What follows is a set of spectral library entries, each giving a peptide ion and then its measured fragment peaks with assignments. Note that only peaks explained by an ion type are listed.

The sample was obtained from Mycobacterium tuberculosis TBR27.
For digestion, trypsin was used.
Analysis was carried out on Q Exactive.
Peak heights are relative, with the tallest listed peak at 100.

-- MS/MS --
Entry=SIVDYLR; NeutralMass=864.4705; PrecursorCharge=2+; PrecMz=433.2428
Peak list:
136.0758 6 <imm(Y)>
158.0924 3 <y1-NH3>
173.1286 100 <a2>
175.1190 15 <y1>
187.1084 1 <int VD-CO>
201.1235 18 <b2>
215.1019 2 <int VD>
249.1596 3 <int YL-CO>
251.1022 2 <int DY-CO>
271.1764 5 <y2-NH3>
277.1549 2 <int YL>
279.0986 2 <int DY>
288.2034 2 <y2>
378.1661 4 <int VDY>
451.2663 40 <y3>
549.2690 2 <y4-NH3>
566.2934 23 <y4>
648.3381 2 <y5-NH3>
665.3615 60 <y5>
Match confidence: 0.99